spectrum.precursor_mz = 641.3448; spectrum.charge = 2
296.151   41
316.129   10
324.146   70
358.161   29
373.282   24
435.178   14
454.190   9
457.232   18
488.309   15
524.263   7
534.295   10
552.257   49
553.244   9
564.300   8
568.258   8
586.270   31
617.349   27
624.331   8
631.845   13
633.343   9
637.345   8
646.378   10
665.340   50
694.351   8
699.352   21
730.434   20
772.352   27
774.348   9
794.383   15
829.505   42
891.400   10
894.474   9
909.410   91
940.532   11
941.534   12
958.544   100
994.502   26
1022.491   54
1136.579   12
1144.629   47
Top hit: HWEVIEDLIK (firm, 99%)
Chemical formula: C60H92N14O17
Explained intensity: 81%
Backbone bonds with an ion: 8 of 9
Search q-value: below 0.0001
Measured neutral mass: 1280.675 Da
Order not shown by the fragments: I9-K10
Identified fragments: y3 at 373.28, y4 at 488.31, y5 at 617.35, y6 at 730.43, y7 at 829.51, y8 at 958.54, y9 at 1144.63, b2 at 324.15, b4 at 552.26, b5 at 665.34, b6 at 794.38, b7 at 909.41, b8 at 1022.49, y8-H2O at 940.53, y9-NH3^2+ at 564.30, b3-H2O at 435.18, b7-H2O at 891.40, a2 at 296.15, a4 at 524.26, a5 at 637.35, a8 at 994.50, int WE at 316.13, int IED at 358.16, int VIED at 457.23, y8-H2O 13C at 941.53

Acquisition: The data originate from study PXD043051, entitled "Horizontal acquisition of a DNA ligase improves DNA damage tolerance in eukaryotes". Sample source (organism): Adineta vaga. Conditions of this sample: material: whole animal soluble protein extract. Digestion was done with trypsin. Measured on timsTOF Pro.